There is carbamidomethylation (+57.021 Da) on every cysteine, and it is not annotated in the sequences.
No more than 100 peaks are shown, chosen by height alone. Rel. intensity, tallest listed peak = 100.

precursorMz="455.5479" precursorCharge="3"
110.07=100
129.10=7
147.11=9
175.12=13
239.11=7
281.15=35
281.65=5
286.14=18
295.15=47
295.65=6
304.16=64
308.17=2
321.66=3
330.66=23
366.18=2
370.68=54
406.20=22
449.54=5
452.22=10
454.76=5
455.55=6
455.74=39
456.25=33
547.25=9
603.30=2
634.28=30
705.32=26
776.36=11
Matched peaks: 110.07: H immonium, 175.12: y(1)+, 239.11: b(2)+, 286.14: b(6)-H2O++, 295.15: b(6)++, 295.65: b(6)++ 13C, 304.16: y(2)+, 321.66: b(7)-H2O++, 330.66: b(7)++, 366.18: b(8)++, 449.54: precursor-H2O+++, 452.22: b(5)+, 455.55: precursor+++, 547.25: y(5)+, 634.28: y(6)+, 705.32: y(7)+, 776.36: y(8)+
Shortlist: {"HTVGGHAASGADER": 0.99}
Molecular formula: C54H85N21O21; Calculated monoisotopic mass: 1363.6229 Da; Precursor error: -0.7 ppm; Matched intensity: 64%; Backbone bonds with an ion: 8 of 13; Protein match: L-threonine dehydratase (ilvA-I, Q88HB4); Protein positions: 437-450; Organism: Pseudomonas putida; Measured neutral mass: 1363.622 Da; Stretches of unproven order: H1-T2, V3-G5, G10-D12

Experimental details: Organism: Pseudomonas putida KT2440. Sample conditions: strain: PaW85 (KT2440 isogenic); material: whole cells; genotype: wild type; medium: M9 glucose + casamino acids; time: mid-log phase. The peptides result from digestion with trypsin. The measurements were made on LTQ Orbitrap XL.